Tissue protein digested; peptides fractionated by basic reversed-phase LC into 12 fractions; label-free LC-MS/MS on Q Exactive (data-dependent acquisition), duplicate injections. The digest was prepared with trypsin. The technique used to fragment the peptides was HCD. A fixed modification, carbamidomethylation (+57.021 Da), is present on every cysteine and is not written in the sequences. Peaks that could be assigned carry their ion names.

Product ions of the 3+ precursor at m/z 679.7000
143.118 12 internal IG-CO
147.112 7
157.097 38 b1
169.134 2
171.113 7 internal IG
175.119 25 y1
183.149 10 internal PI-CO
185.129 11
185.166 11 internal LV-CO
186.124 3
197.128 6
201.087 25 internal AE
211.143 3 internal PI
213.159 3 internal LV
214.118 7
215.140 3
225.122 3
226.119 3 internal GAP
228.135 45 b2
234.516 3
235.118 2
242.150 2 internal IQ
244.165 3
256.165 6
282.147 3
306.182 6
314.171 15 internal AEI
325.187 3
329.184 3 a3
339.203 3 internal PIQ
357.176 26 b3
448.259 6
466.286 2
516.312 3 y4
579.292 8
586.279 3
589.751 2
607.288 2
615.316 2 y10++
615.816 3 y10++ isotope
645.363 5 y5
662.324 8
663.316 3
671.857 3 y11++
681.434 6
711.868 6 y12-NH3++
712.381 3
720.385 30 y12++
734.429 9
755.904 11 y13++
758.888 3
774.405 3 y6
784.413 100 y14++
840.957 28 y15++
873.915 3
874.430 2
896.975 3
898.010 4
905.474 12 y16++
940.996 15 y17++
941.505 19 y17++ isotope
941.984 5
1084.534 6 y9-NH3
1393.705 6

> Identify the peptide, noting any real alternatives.
1. (carb)-LAEIGAPIQGNREELVER, 0.90